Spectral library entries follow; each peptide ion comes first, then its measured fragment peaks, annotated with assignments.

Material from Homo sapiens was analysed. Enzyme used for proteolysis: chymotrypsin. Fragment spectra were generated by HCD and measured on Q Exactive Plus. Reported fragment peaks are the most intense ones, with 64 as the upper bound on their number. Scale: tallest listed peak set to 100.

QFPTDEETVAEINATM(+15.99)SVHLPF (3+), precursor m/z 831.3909
102.055  17 imm(E)
105.070  11
110.071  14 imm(H)
119.086  8
120.081  16 imm(F)
123.080  9
129.102  8
131.085  15
133.101  9
149.096  9
171.113  12
186.089  10
201.087  32
201.125  8
223.154  11
228.133  11
231.113  30
248.139  48 a2
251.149  35
258.125  8 b2-H2O
263.138  100 y2
276.134  24 b2
314.134  17 internal-PTD
324.166  11 internal-SVH
376.224  11 y3
437.250  14 internal-SVHL
443.176  23 internal-PTDE
465.694  18
506.224  9
513.282  22 y4
515.229  27
524.234  9
554.216  8
559.752  10
572.223  32 internal-PTDEE
584.286  11
655.255  24
673.266  15 internal-PTDEET
685.332  25
701.276  9 b6-NH3
754.323  13
756.371  16
757.328  17
772.334  10
806.414  11
843.375  8
846.413  9 y7
847.328  9
870.411  37
912.368  10
913.359  11
930.381  26 b8-H2O
947.464  21 y8
948.389  18 b8
972.412  11
983.496  8
1012.424  8
1018.500  12 y9
1029.452  15 b9-H2O
1047.462  13 b9
1100.487  10 b10-H2O
1132.545  23 y10
1229.533  15 b11-H2O
1247.542  14 b11
P(correct): 0.99

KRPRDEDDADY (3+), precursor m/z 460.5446
119.049  3
123.044  3
129.102  11
136.076  48 imm(Y)
136.086  2
147.044  2
165.055  28
182.081  41 y1
182.098  2
233.092  3
240.135  1
251.102  2
262.072  2
268.177  2 b2-NH3
278.689  1
279.099  2 y2-H2O
285.203  2 b2
297.108  6 y2
300.063  1
310.176  1
327.194  7 b5++
332.823  2
338.165  2
377.725  1
391.718  2 b6++
398.020  8
400.230  1
400.727  2
405.882  1
406.560  2
415.715  2
440.717  1 b7-NH3++
449.229  7 b7++
455.243  5
457.750  1
458.258  4
470.748  3
472.259  3
480.771  1
481.271  1
497.738  2 b8-H2O++
498.231  7 b8-NH3++
506.744  44 b8++
519.754  2
522.290  3
528.264  6
533.257  1 b9-H2O++
533.756  2
536.289  7
542.263  22 b9++
544.802  1
545.297  1
550.774  3
563.785  4
564.277  2
585.775  1
590.773  4 b10-H2O++
591.267  7 b10-NH3++
591.759  2
599.777  100 b10++
599.848  1
599.878  2
609.335  1
914.346  4
P(correct): 0.99

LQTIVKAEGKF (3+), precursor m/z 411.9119
101.071  8 imm(Q)
102.055  5 imm(E)
104.053  6
104.107  4
110.071  13
120.081  74 imm(F)
129.102  100
131.081  5
131.118  36
132.102  13
136.076  19
143.118  7
150.058  4
156.077  5
166.086  38 y1
173.128  6
183.149  5
185.165  6
186.123  17
187.144  61
188.070  6
197.128  4
199.180  4
201.123  7
208.097  6
212.102  5
214.118  6
215.138  20
225.123  11 b2-NH3
228.170  6
242.150  17 b2
263.138  13
267.164  11
279.132  9
285.193  6
294.181  6 y2
313.188  14
321.075  17
340.191  8 y6++
351.202  7 y3
386.204  7 internal-KAEG
389.728  10 y7++
398.248  6
446.266  5 y8++
460.265  5
464.232  5
469.276  7
478.774  5
480.246  4 y4
488.275  5 y9-NH3++
496.790  16 y9++
514.300  14
533.322  11
542.809  5
543.300  10
551.280  18 y5
551.817  10 y10-H2O++
552.310  19 y10-NH3++
560.275  7
561.313  23
613.366  21
624.356  5
679.376  18 y6
778.445  23 y7
P(correct): 0.99